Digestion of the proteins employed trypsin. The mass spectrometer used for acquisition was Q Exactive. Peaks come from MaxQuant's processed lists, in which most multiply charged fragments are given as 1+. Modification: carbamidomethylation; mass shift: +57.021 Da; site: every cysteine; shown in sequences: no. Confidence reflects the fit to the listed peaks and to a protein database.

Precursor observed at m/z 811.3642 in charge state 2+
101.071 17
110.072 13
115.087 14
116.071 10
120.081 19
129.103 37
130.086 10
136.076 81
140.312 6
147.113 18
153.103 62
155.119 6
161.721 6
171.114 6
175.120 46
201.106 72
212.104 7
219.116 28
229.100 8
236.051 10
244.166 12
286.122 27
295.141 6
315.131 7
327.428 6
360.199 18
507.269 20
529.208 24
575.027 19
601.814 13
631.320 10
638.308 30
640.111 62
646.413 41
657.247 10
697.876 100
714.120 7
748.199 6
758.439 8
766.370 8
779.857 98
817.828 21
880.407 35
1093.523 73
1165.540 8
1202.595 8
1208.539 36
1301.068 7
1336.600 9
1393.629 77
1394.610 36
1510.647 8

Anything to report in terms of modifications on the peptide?
No modifications to list.

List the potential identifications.
* PMGGADGGVNQMFGQR, probability 0.99

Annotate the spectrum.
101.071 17 imm(Q)
110.072 13 n/a
115.087 14 n/a
116.071 10 n/a
120.081 19 imm(F)
129.103 37 n/a
130.086 10 n/a
136.076 81 n/a
140.312 6 n/a
147.113 18 n/a
153.103 62 n/a
155.119 6 n/a
161.721 6 n/a
171.114 6 n/a
175.120 46 y1
201.106 72 a2
212.104 7 n/a
219.116 28 n/a
229.100 8 b2
236.051 10 n/a
244.166 12 n/a
286.122 27 b3
295.141 6 n/a
315.131 7 n/a
327.428 6 n/a
360.199 18 y3
507.269 20 y4
529.208 24 b6
575.027 19 n/a
601.814 13 n/a
631.320 10 n/a
638.308 30 y5
640.111 62 n/a
646.413 41 n/a
657.247 10 n/a
697.876 100 n/a
714.120 7 n/a
748.199 6 n/a
758.439 8 n/a
766.370 8 y6
779.857 98 n/a
817.828 21 n/a
880.407 35 y7
1093.523 73 y10
1165.540 8 n/a
1202.595 8 n/a
1208.539 36 y11
1301.068 7 n/a
1336.600 9 y13
1393.629 77 y14
1394.610 36 n/a
1510.647 8 n/a

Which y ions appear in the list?
y1, y3, y4, y5, y6, y7, y10, y11, y13 and y14.

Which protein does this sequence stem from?
Uncharacterized protein (Tb11.02.4300, Q385C5), residues 411 to 426.

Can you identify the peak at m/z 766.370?
That's y6 at m/z 766.370, in other words the last 6 residues (QMFGQR), charge 1+.

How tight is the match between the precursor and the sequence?
+0.1 ppm, based on a calculated m/z of 811.3641.